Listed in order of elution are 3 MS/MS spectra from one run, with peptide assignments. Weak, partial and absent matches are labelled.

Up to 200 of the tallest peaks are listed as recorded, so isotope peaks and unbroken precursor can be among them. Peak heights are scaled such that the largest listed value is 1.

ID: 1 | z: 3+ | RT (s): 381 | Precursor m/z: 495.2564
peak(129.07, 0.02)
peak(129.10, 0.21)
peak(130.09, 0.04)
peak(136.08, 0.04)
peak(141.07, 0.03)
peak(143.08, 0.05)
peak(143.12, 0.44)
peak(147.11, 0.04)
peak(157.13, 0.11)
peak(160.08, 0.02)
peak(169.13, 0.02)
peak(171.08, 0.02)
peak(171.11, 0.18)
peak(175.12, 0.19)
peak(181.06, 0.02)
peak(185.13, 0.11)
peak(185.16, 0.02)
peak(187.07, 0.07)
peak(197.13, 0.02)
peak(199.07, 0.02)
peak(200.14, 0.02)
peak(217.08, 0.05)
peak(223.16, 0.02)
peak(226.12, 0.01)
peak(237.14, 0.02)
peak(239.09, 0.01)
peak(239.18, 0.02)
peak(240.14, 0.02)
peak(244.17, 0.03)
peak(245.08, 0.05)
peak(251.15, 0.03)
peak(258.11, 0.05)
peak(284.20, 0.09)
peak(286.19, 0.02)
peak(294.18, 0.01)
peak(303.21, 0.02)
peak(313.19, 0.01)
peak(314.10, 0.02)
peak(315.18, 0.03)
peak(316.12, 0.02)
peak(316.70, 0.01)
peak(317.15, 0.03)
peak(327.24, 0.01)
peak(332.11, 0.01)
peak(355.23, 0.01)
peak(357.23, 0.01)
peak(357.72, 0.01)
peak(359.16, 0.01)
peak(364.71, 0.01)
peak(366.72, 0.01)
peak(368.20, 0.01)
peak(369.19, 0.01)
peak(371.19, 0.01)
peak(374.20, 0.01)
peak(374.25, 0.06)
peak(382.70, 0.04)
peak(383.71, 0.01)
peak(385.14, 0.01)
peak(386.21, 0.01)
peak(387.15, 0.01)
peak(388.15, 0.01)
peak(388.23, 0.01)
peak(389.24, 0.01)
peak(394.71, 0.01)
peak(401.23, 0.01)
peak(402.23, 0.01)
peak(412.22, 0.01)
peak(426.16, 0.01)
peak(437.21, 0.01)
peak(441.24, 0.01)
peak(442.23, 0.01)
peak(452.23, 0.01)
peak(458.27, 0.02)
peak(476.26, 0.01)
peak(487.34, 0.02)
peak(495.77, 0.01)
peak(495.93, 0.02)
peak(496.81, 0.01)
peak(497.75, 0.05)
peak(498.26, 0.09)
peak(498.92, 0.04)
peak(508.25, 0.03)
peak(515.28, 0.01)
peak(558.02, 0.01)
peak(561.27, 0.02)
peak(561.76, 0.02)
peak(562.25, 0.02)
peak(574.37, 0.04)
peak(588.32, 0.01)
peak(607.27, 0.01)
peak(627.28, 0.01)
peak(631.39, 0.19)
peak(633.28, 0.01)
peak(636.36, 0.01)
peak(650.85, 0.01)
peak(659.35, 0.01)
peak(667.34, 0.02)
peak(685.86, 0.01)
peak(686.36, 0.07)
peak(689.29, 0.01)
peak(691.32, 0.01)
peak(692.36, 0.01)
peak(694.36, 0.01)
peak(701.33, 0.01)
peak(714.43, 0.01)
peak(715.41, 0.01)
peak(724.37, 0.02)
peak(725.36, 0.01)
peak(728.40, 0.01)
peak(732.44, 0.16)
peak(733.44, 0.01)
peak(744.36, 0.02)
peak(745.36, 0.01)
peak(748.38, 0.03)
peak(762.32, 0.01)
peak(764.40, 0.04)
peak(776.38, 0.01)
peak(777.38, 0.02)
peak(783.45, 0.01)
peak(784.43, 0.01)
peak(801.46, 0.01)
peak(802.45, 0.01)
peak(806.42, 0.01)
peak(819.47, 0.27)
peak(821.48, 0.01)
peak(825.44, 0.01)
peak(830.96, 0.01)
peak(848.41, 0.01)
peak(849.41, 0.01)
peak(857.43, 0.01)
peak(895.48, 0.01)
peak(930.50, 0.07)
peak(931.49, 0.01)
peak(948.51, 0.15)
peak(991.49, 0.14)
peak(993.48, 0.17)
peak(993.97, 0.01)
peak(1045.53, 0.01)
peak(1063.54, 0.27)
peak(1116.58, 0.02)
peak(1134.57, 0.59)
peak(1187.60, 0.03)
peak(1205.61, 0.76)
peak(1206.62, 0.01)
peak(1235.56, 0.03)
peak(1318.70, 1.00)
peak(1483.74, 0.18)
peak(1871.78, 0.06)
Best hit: no confident match

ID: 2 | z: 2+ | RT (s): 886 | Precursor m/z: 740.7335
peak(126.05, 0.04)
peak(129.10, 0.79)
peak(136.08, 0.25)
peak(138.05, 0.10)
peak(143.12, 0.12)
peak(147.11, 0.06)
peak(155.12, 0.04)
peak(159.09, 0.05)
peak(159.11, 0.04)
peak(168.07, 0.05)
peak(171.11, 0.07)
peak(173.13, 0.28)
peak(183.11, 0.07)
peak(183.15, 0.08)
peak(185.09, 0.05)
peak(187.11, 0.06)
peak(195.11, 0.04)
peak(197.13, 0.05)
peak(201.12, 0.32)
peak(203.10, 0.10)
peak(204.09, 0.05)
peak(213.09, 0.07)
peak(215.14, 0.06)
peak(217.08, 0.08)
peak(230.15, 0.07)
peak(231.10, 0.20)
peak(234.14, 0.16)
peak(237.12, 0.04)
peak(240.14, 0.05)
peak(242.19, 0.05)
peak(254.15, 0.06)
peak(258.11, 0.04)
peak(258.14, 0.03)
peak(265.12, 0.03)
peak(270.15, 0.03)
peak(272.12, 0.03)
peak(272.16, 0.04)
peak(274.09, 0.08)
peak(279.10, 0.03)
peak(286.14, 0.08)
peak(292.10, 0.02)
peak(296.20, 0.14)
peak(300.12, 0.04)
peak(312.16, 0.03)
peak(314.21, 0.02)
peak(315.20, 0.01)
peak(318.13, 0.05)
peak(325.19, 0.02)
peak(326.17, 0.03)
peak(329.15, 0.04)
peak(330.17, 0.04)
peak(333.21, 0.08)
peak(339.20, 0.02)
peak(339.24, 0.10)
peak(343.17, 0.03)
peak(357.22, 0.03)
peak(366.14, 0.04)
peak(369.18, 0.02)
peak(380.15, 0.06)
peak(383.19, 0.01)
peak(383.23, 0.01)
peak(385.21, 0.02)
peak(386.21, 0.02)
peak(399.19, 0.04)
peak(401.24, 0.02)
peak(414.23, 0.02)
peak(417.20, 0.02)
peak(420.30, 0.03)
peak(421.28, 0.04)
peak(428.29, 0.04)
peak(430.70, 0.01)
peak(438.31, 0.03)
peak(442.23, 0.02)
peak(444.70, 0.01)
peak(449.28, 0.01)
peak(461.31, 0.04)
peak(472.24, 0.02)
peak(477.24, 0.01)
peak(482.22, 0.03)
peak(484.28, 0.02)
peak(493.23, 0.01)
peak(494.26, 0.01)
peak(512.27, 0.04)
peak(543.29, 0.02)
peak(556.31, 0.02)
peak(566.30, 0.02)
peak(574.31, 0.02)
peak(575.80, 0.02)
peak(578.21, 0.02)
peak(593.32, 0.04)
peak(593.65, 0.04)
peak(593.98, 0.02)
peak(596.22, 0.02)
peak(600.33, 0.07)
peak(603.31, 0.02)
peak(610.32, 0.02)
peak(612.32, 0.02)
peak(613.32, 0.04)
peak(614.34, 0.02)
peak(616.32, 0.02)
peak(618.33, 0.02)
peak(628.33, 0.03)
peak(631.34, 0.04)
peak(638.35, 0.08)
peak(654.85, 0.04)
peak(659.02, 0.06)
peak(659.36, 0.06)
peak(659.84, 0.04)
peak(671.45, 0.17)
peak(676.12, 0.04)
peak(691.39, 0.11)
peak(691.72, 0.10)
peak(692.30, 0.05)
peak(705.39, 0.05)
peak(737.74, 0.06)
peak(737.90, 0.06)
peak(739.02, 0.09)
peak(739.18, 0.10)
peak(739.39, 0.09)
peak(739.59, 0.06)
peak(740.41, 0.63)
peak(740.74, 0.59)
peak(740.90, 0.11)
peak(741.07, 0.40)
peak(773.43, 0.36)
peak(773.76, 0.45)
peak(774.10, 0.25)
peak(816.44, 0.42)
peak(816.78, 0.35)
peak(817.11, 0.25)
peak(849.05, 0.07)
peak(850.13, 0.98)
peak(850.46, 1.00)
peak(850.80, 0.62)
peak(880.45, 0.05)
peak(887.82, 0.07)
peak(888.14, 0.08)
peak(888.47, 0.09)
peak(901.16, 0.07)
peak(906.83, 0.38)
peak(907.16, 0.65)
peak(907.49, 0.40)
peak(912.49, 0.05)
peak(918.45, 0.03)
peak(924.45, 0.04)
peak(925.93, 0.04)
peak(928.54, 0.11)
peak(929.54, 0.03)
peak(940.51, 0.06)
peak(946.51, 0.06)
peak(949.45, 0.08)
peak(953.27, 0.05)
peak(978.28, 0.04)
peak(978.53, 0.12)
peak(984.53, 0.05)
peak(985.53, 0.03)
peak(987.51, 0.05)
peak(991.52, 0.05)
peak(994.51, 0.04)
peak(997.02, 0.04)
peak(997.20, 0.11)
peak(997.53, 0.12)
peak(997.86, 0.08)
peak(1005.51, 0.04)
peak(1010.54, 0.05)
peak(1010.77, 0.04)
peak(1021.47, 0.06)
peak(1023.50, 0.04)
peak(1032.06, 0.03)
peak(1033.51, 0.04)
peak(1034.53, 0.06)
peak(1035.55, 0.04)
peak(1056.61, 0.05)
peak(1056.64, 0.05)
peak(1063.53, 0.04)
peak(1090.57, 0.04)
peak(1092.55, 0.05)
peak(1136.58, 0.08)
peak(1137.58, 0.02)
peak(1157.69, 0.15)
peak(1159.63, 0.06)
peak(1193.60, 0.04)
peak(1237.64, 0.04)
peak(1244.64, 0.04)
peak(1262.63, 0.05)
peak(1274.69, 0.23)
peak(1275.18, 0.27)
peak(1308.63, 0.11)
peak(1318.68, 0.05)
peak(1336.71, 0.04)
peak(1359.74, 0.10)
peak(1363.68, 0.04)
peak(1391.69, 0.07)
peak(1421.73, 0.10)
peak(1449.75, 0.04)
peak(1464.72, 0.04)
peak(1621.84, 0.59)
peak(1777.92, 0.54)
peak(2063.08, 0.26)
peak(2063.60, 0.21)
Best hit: no peptide assigned

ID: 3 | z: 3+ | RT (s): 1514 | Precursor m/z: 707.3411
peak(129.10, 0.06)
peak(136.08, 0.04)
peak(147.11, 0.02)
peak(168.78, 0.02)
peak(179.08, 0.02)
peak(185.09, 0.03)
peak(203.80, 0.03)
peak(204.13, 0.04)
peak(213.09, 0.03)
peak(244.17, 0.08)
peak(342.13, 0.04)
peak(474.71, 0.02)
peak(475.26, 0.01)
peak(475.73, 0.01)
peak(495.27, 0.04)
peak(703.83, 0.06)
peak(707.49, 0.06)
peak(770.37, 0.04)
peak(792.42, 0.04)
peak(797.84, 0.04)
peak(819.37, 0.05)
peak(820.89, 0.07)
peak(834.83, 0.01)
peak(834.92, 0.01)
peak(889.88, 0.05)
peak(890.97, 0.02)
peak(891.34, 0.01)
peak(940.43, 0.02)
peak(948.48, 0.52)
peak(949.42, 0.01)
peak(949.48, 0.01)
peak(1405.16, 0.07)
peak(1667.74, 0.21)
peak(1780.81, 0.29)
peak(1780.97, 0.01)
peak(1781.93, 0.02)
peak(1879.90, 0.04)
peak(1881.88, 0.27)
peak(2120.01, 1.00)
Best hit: unidentified

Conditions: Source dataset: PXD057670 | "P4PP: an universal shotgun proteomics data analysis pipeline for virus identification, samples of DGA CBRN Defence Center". The proteins had been digested by trypsin. For these measurements the instrument was Q Exactive.